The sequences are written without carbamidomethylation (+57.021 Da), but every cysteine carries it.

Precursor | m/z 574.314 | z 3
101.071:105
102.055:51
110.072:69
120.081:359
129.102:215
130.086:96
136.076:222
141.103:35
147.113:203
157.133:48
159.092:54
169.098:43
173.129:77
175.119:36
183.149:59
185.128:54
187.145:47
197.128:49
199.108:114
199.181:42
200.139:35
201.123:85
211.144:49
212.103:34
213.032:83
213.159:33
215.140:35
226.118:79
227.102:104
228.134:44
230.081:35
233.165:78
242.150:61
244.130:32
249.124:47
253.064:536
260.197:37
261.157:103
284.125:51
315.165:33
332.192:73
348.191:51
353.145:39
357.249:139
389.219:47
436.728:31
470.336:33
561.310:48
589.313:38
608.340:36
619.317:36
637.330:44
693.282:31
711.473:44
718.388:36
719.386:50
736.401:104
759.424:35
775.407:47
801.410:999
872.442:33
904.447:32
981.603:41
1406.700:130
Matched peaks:
801.410  y8
120.081  imm. F
129.102  y1-H2O
147.113  y1
199.108  internal PE-CO
101.071  imm. Q
736.401  b6
227.102  internal PE
261.157  b2
130.086  y1-NH3
233.165  a2
332.192  y3
242.150  internal LQ
185.128  internal LA
348.191  internal TFV
102.055  imm. E
284.125  internal PEG
719.386  b6-NH3
157.133  internal LA-CO
389.219  b3
249.124  internal TF
637.330  b5
169.098  internal AP
619.317  b5-H2O
718.388  b6-H2O
141.103  internal AP-CO
872.442  y9
315.165  y3-NH3
213.159  internal VL
244.130  y2-NH3
436.728  y9²⁺
Peptide: FLQTFVLAPEGSVANK
Match confidence: firm
Modifications: none | Elemental formula: C80H125N19O23 | Theoretical neutral mass: 1719.9196 Da | Intensity explained: 58% | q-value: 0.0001 | From protein: Ras GTPase-activating protein-binding protein 2 isoform X1 (g3bp2a, A0AC58J3I1) | Protein positions: 108-123 | Neutral mass: 1719.920 Da

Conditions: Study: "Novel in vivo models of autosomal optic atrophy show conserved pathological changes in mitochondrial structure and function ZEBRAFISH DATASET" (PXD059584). Sample source (organism): Danio rerio. Recorded for this sample: material: larval heads. Proteolytic enzyme: trypsin. Analysis was carried out on Q Exactive. Multiply charged fragments may be listed at their singly charged m/z, since the data were charge-deconvoluted.